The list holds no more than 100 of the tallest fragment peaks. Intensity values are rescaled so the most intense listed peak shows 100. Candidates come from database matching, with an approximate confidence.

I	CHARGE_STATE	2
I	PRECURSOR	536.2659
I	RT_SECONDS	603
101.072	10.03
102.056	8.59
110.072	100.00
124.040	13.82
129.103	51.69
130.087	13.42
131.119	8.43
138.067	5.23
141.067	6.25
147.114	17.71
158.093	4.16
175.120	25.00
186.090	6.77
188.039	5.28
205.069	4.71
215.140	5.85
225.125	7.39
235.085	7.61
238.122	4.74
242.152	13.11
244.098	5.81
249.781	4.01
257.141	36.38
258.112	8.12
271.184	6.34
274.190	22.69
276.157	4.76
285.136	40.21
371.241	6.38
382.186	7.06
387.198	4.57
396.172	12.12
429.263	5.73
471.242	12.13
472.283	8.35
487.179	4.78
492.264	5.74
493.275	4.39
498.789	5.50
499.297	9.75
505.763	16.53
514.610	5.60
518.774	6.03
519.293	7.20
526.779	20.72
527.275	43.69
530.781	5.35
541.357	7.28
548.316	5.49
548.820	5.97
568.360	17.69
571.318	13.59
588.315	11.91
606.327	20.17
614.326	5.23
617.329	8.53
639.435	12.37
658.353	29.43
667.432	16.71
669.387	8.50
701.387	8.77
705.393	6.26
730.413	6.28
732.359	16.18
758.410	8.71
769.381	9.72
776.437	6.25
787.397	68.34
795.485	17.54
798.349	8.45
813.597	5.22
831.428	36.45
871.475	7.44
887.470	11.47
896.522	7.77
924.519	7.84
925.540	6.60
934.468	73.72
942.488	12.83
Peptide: HFESPAEVR, near certain
Mods: none | Cleavages seen: 6 of 8 | Source protein: Nucleoside phosphorylase domain protein (DEACI_1968, A0A8S0X675) | Location: 199-207 | Stretches of unproven order: P5-E7
Explained peaks: 110.07 = imm. H; 934.47 = y8+; 787.40 = y7+; 285.14 = b2+; 257.14 = a2+; 658.35 = y6+; 175.12 = y1+; 274.19 = y2+; 571.32 = y5+; 396.17 = b3-H2O+; 769.38 = y7-H2O+; 102.06 = imm. E; 798.35 = b7+; 158.09 = y1-NH3+
Likely also present: RLLANVQEK, 2+, precursor 535.82. Ions: 147.11 = y1+; 276.16 = y2+; 568.36 = b5+; 617.33 = y5+; 667.43 = b6+; 795.49 = b7+

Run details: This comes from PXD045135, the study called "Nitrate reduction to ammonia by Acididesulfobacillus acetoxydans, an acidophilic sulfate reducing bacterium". The sample under study is from Acididesulfobacillus acetoxydans. Experimental condition: strain: DSM 29876; material: cells; medium: anoxic basal medium with glycerol and yeast extract; time: mid-exponential phase; treatment: sulfate as electron acceptor (20 mM sulfate). The digest was prepared with trypsin. Fragmentation by HCD; spectra measured on Orbitrap Exploris 480.